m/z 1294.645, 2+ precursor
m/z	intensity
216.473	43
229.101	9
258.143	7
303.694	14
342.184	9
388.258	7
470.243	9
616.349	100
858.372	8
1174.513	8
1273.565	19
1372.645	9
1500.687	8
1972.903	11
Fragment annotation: 388.258 y3, 616.349 y5, 858.372 b8, 1174.513 b11, 1273.565 b12, 1372.645 b13, 1500.687 b14, 1972.903 b19, 258.143 y2-NH3, 229.101 int. PM, 342.184 int. PML, 470.243 int. PMLQ
Shortlist:
1) SYNDIAGHSTQVVQGNTTVPMLQK 90%
Modifications: none
Molecular formula: C110H178N32O38S
Explained intensity: 78%
Bonds covered: 7 of 23
Taxon: Streptococcus mutans

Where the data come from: The analysed material came from Streptococcus mutans serotype C. Streptococcus mutans wild type and deletion mutants of sortase A and the 4'-phosphopantetheinyl transferase Sfp were compared. These runs are the proteomes of cytoplasmic membrane preparations from each strain. The design tests how the gene deletions change the membrane proteome. Sample conditions: material: cytoplasmic membrane; medium: Terleckyj defined medium; genotype: srtA deletion. Digestion was done with trypsin. Recorded on Q Exactive HF.